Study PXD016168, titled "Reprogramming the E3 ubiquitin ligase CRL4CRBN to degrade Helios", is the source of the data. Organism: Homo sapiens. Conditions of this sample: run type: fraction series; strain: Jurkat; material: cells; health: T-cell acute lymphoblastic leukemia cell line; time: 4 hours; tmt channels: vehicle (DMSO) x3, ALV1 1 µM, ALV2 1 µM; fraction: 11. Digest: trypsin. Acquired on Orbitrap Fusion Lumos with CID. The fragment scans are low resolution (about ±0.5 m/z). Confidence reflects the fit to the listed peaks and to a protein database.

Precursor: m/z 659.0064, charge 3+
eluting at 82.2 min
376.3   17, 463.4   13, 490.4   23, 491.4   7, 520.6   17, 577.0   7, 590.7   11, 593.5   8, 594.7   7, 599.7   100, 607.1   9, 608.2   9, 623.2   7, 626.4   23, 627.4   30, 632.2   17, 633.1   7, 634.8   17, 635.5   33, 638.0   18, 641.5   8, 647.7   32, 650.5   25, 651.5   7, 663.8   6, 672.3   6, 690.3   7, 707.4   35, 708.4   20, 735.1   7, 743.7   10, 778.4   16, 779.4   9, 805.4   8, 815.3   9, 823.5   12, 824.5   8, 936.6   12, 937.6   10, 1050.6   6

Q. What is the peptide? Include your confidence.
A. [TMT6plex]-YSLTELNM[Oxidation]AGC[Carbamidomethyl]NK[TMT6plex]
Certainty: confident
Alternative assignments: -

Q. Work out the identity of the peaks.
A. 599.7: b8^2+, 707.4: y4, 650.5: y3, 490.4: y2, 708.4: y4 M+1, 634.8: b9^2+, 376.3: y1, 520.6: y7^2+, 778.4: y5, 463.4: y6^2+, 823.5: b5, 936.6: b6, 743.7: b11^2+, 779.4: y5 M+1, 641.5: y9^2+, 593.5: b3, 824.5: b5 M+1, 690.3: y4-NH3, 491.4: y2 M+1, 651.5: y3 M+1, 577.0: y8^2+, 1050.6: b7